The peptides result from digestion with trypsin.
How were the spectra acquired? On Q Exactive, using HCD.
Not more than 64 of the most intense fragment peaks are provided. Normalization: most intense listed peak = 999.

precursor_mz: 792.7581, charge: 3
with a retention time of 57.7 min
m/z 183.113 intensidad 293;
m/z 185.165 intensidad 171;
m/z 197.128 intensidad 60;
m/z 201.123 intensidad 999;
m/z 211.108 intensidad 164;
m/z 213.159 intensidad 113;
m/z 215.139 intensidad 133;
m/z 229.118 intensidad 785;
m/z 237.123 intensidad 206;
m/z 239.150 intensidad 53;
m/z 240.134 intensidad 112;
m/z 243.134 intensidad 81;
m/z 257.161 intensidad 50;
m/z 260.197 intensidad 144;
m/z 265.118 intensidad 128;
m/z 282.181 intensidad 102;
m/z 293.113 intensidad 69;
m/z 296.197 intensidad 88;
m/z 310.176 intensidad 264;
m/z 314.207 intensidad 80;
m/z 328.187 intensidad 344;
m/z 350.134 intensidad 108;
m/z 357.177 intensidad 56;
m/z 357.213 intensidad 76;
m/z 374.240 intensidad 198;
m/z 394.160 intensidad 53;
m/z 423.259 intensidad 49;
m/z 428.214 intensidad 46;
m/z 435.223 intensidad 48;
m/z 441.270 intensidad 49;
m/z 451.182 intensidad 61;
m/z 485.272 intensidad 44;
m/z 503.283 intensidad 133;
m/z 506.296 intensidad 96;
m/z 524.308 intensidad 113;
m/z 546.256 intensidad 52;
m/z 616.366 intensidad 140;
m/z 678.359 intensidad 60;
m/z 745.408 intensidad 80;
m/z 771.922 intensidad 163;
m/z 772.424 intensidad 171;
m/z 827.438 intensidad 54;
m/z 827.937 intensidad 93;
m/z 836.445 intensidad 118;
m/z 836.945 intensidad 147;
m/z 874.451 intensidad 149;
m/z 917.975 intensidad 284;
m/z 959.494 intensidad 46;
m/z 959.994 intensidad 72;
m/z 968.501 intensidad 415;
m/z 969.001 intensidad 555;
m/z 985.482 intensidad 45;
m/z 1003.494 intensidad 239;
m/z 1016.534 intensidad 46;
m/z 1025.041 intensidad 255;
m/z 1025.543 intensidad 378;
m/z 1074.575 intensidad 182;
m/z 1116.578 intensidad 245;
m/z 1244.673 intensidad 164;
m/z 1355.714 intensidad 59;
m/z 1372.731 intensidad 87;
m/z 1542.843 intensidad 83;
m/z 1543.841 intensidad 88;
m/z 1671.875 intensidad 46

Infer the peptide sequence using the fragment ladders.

The precursor at m/z 792.7581, charge 3+, has a neutral mass of 2375.252 Da.

Reading the y ions from the C-terminus, with water plus a proton (19.018) as the start:
y2 260.197: +241.179 = a gap that may be K + L/I (this step gives no order)
y3 374.240: +114.043 = N
y4 503.283: +129.043 = E
y5 616.366: +113.083 = L/I
y6 745.408: +129.042 = E
y7 874.451: +129.043 = tentatively E
y8 1003.494: +129.043 = E
y9 1116.578: +113.084 = L/I
y10 1244.673: +128.095 = K
y11 1372.731: +128.058 = Q
y13 1542.843: +170.112 = a gap that may be A + V, or G + L/I (this step gives no order)
y14 1671.875: +129.032 = E
Remaining mass between the last y ion and MH+: 704.38 = residues not identified by this step

b ladder, read from the N-terminal end, beginning with a proton (1.007):
b2 229.118: +228.111 = a gap that may be D + L/I, or E + V, or M + P (this step gives no order)
b3 328.187: +99.069 = V
b4 441.270: +113.083 = L/I

From b 441.270, y 1671.875 and the neutral mass: 264.12 = a gap that may be T + Y (this step gives no order)

Sequence with mass gaps: <gap 228.111>VL<gap 264.12>E<gap 170.112>QKLE<gap 129.043>ELEN<gap 241.179>. Each L may be isoleucine.

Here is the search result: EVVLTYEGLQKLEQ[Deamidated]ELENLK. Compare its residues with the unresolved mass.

The gap of 228.111 is EV, calculated 228.111.
The gap of 264.12 is TY, calculated 264.111.
The gap of 170.112 is GL, calculated 170.106.
The gap of 129.043 is Q[Deamidated], calculated 129.043.
The gap of 241.179 is LK, calculated 241.179.
Whole peptide: calculated 2375.247 Da, measured 2375.252.

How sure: high
Fragment annotation:
185.165  int(VL-CO)
197.128  int(LT-H2O)
201.123  a2
211.108  b2-H2O
213.159  int(VL)
215.139  int(LT)
229.118  b2
237.123  int(TY-CO)
243.134  int(LE)
257.161  int(QK)
260.197  y2
265.118  int(TY)
293.113  int(YE)
296.197  int(VLT-H2O)
310.176  b3-H2O
314.207  int(VLT)
328.187  b3
350.134  int(YEG)
357.177  int(LEN)
357.213  y3-NH3
374.240  y3
394.160  int(TYE)
423.259  b4-H2O
428.214  int(EGLQ)
441.270  b4
451.182  int(TYEG)
485.272  y4-H2O
503.283  y4
524.308  b5-H2O
616.366  y5
678.359  y11-NH3^2
745.408  y6
771.922  y13^2
772.424  y13^2 13C
827.438  y14-H2O^2
827.937  y14-NH3^2
836.445  y14^2
836.945  y14^2 13C
874.451  y7
917.975  y15^2
959.494  y16-H2O^2
959.994  y16-NH3^2
968.501  y16^2
969.001  y16^2 13C
985.482  y8-H2O
1003.494  y8
1016.534  y17-NH3^2
1025.041  y17^2
1025.543  y17^2 13C
1074.575  y18^2
1116.578  y9
1244.673  y10
1355.714  y11-NH3
1372.731  y11
1542.843  y13
1543.841  y13 13C
1671.875  y14